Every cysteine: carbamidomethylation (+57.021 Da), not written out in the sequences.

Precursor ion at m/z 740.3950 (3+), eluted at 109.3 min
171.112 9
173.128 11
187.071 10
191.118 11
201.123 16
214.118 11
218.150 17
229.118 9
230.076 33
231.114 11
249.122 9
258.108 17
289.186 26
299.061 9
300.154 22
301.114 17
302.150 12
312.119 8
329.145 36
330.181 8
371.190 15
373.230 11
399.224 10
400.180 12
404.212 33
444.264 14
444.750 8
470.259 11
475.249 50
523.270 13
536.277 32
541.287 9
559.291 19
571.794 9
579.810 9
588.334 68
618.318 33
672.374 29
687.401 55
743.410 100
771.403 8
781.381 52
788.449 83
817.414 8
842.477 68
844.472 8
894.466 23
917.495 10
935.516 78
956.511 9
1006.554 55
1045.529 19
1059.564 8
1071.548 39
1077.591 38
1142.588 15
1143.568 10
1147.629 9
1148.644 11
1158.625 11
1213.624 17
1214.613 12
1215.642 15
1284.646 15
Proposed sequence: KMLADLAVNDAAAFTVLADAAK (confidence 99%)
PTMs: none | Chemical formula: C98H163N25O31S | Monoisotopic mass: 2218.1668 Da | Share of listed intensity explained: 76% | Backbone bonds with an ion: 18 of 21 | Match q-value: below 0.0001 | Source protein: Large ribosomal subunit protein bL20 (rplT, Q8DV20) | Precursor neutral mass: 2218.163 Da
Fragment matches: 218.150 -> y2 +AK; 289.186 -> y3 +A; 404.212 -> y4 +D; 475.249 -> y5 +A; 588.334 -> y6 +L; 687.401 -> y7 +V; 788.449 -> y8 +T; 935.516 -> y9 +F; 1006.554 -> y10 +A; 1077.591 -> y11 +A; 373.230 -> b3 +KML; 444.264 -> b4 +A; 559.291 -> b5 +D; 672.374 -> b6 +L; 743.410 -> b7 +A; 842.477 -> b8 +V; 956.511 -> b9 +N; 1071.548 -> b10 +D; 536.277 -> b10^2+; 1142.588 -> b11 +A; 571.794 -> b11^2+; 1213.624 -> b12 +A; 1284.646 -> b13 +A; 201.123 -> y2-NH3; 171.112 -> internal-AV; 187.071 -> internal-AD; 214.118 -> internal-VN; 229.118 -> internal-DL; 230.076 -> internal-ND; 231.114 -> internal-FT-H2O; 249.122 -> internal-FT; 258.108 -> internal-DAA; 300.154 -> internal-LAD; 301.114 -> internal-NDA; 329.145 -> internal-VND; 371.190 -> internal-ADLA; 399.224 -> internal-DLAV; 400.180 -> internal-AVND

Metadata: This sample is of Streptococcus mutans serotype C origin. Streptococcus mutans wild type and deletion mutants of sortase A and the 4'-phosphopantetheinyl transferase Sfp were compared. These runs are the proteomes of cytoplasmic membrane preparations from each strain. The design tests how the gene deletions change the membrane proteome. Sample details: material: cytoplasmic membrane; medium: Terleckyj defined medium; genotype: srtA deletion. Proteolysis: trypsin. Instrument of acquisition: Q Exactive HF.